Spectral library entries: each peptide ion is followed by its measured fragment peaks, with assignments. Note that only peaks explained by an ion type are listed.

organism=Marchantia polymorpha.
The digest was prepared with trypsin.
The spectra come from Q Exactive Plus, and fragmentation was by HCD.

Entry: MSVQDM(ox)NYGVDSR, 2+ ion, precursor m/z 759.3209
{101.071, 15%}(imm Q) {104.053, 24%}(imm M)
{136.075, 13%}(imm Y) {159.112, 19%}(SV-CO internal)
{169.096, 9%}(SV-H2O internal) {175.119, 23%}(y1+)
{187.107, 10%}(SV internal) {191.084, 18%}(a2+)
{201.069, 30%}(b2-H2O+) {219.079, 40%}(b2+)
{228.134, 32%}(VQ internal) {244.091, 11%}(QD internal)
{262.150, 100%}(y2+) {300.137, 42%}(b3-H2O+)
{318.148, 14%}(b3+) {377.177, 43%}(y3+)
{533.266, 67%}(y5+) {591.742, 34%}(y10-H2O++)
{592.231, 9%}(y10-NH3++) {600.750, 12%}(y10++)
{650.282, 15%}(y11++) {696.334, 32%}(y6+)
{810.369, 32%}(y7+) {893.403, 21%}(y8-CH4SO+)
{957.399, 23%}(y8+) {1008.432, 44%}(y9-CH4SO+)
{1072.437, 66%}(y9+) {1136.485, 27%}(y10-CH4SO+)
{1183.460, 14%}(y10-NH3+) {1200.488, 41%}(y10+)
Reliability: near certain

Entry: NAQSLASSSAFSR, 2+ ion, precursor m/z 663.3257
{101.071, 47%}(imm Q) {120.080, 17%}(imm F)
{158.092, 30%}(a2+) {173.128, 12%}(SL-CO internal)
{175.119, 27%}(y1+) {186.086, 24%}(b2+)
{201.124, 12%}(SL internal) {216.098, 12%}(QS internal)
{297.120, 11%}(b3-NH3+) {314.144, 29%}(b3+)
{383.165, 11%}(b4-H2O+) {561.777, 22%}(y11-H2O++)
{567.287, 20%}(y5+) {654.319, 28%}(y6+)
{741.350, 72%}(y7+) {812.389, 100%}(y8+)
{925.471, 46%}(y9+) {1012.508, 82%}(y10+)
{1140.552, 17%}(y11+)
Reliability: near certain

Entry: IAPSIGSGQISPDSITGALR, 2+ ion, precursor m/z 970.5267
{167.082, 6%}(PS-H2O internal) {175.119, 16%}(y1+)
{185.092, 12%}(PS internal) {185.128, 10%}(b2+)
{280.165, 17%}(PSI-H2O internal) {298.177, 7%}(PSI internal)
{351.204, 6%}(b4-H2O+) {369.214, 6%}(b4+)
{416.263, 7%}(y4+) {464.287, 7%}(b5-H2O+)
{517.310, 6%}(y5+) {717.425, 10%}(y7+)
{786.421, 7%}(y16++) {811.427, 7%}(b9+)
{869.461, 12%}(y18-H2O++) {878.464, 100%}(y18++)
{913.984, 8%}(y19++) {929.502, 38%}(y9+)
{1016.536, 53%}(y10+) {1129.614, 22%}(y11+)
{1314.704, 13%}(y13+) {1401.739, 13%}(y14+)
{1458.756, 40%}(y15+)
Reliability: near certain

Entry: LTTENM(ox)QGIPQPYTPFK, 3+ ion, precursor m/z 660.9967
{101.071, 6%}(imm Q) {129.102, 7%}(y1-H2O+)
{147.112, 11%}(y1+) {187.144, 13%}(a2+)
{197.129, 4%}(b2-H2O+) {198.123, 19%}(PQ-CO internal)
{215.139, 18%}(b2+) {226.118, 70%}(PQ internal)
{261.123, 5%}(PY internal) {294.180, 5%}(y2+)
{344.159, 6%}(PYT-H2O internal) {362.170, 19%}(PYT internal)
{391.233, 42%}(y3+) {431.726, 4%}(y7-H2O++)
{480.743, 7%}(y8-NH3++) {489.257, 23%}(y8++)
{492.280, 13%}(y4+) {587.280, 10%}(PQPYT internal)
{734.389, 7%}(y6-H2O+) {752.396, 100%}(y6+)
{863.425, 8%}(y7-NH3+) {873.375, 7%}(b8-H2O+)
{874.363, 9%}(b8-NH3+) {891.386, 11%}(b8+)
{977.506, 61%}(y8+)
Reliability: near certain

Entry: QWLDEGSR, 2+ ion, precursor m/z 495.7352
{101.071, 5%}(a1+) {159.091, 4%}(imm W)
{175.118, 8%}(y1+) {201.123, 4%}(LD-CO internal)
{229.117, 6%}(LD internal) {287.150, 19%}(a2+)
{297.134, 19%}(b2-H2O+) {298.117, 12%}(b2-NH3+)
{302.145, 3%}(y3-NH3+) {315.143, 4%}(b2+)
{319.172, 28%}(y3+) {338.667, 6%}(y6++)
{410.217, 4%}(b3-H2O+) {411.201, 3%}(b3-NH3+)
{430.203, 8%}(y4-H2O+) {448.214, 46%}(y4+)
{486.729, 100%}(precursor-H2O++) {525.244, 8%}(b4-H2O+)
{545.227, 5%}(y5-H2O+) {546.215, 3%}(y5-NH3+)
{563.241, 70%}(y5+) {676.325, 64%}(y6+)
{862.399, 9%}(y7+)
Reliability: near certain

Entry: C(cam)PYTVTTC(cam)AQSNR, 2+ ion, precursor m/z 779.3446
{133.043, 16%}(a1+) {136.075, 21%}(imm Y)
{175.118, 10%}(y1+) {230.096, 13%}(a2+)
{233.127, 10%}(PY-CO internal) {247.107, 6%}(YT-H2O internal)
{258.090, 19%}(b2+) {261.122, 10%}(PY internal)
{265.118, 5%}(YT internal) {289.161, 5%}(y2+)
{344.159, 9%}(PYT-H2O internal) {362.169, 5%}(PYT internal)
{376.193, 9%}(y3+) {421.153, 62%}(b3+)
{504.189, 21%}(b4-H2O+) {522.200, 21%}(b4+)
{575.282, 13%}(y5+) {603.261, 13%}(b5-H2O+)
{690.321, 5%}(y12-H2O++) {699.323, 7%}(y12++)
{722.308, 6%}(b6+) {735.317, 25%}(y6+)
{770.335, 35%}(precursor-H2O++) {836.367, 35%}(y7+)
{920.386, 5%}(y8-NH3+) {937.413, 100%}(y8+)
{1036.481, 58%}(y9+) {1137.530, 58%}(y10+)
{1300.594, 28%}(y11+)
Reliability: near certain